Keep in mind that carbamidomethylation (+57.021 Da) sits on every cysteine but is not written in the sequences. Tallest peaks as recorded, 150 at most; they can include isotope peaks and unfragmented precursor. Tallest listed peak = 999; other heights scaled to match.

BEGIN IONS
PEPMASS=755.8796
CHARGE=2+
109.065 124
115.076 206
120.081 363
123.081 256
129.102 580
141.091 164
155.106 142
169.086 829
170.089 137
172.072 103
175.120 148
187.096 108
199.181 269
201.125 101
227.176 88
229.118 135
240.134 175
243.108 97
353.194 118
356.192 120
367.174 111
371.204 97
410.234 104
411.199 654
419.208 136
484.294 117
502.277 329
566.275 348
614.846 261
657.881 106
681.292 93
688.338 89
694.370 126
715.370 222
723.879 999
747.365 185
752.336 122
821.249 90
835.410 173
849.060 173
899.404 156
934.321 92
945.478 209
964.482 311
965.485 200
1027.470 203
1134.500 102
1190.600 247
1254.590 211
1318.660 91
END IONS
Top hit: KQNIQFADFPM[Oxidation]R (very strong, 99%)
Elemental formula: C67H103N19O19S
Error: +3.2 ppm
Protein's organism: Xenopus laevis
Order not shown by the fragments: K1-Q2, P10-M11
Assigned peaks: 723.879 (precursor-CH4SO++), 120.081 (imm F), 566.275 (y4), 502.277 (y4-CH4SO), 1190.600 (y10-CH4SO), 1254.590 (y10), 945.478 (b8), 1027.470 (y8), 747.365 (precursor-NH3++), 240.134 (b2-NH3), 835.410 (y7-CH4SO), 899.404 (y7), 175.120 (y1), 419.208 (y3), 752.336 (y6), 356.192 (QNI internal), 353.194 (b3-H2O), 484.294 (b4), 371.204 (b3), 681.292 (y5), 1318.660 (y11-CH4SO), 688.338 (y6-CH4SO)

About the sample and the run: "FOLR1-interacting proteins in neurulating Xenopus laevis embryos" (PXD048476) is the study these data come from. The sample was taken from Xenopus laevis. The study asks how folate receptor 1 (FOLR1) acts during neural tube formation beyond its role in folate transport. FOLR1 was immunoprecipitated from lysates of neurulating Xenopus laevis embryos, and the co-precipitated proteins were identified by LC-MS/MS. Control immunoprecipitations used anti-GFP antibody or normal rabbit IgG. Proteolytic enzyme: trypsin. Spectrometer: Q Exactive.